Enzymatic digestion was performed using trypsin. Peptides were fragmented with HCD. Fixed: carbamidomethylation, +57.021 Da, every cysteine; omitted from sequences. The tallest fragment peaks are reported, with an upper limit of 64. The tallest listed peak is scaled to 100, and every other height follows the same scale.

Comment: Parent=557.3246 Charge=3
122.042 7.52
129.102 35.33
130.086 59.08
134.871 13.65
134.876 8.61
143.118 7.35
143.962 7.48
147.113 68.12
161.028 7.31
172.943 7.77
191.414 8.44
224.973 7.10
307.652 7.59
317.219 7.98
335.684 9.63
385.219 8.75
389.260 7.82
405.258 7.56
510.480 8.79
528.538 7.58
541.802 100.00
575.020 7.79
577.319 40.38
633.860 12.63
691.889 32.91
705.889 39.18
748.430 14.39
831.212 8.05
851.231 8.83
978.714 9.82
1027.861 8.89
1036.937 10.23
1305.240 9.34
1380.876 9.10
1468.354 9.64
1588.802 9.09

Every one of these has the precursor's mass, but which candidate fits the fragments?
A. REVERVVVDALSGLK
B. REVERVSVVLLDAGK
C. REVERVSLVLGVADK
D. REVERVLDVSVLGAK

A, that is, REVERVVVDALSGLK. Matching the b and y ions to the spectrum gives 8 for A, 3 for B, 3 for C and 3 for D.

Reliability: secure
Identified fragments:
- 147.113: y1+
- 317.219: y3+
- 385.219: b3+
- 335.684: b5++
- 541.802: b9++
- 577.319: b10++
- 633.860: b11++
- 705.889: b13++
- 129.102: y1-H2O+
- 130.086: y1-NH3+
- 748.430: y14-H2O++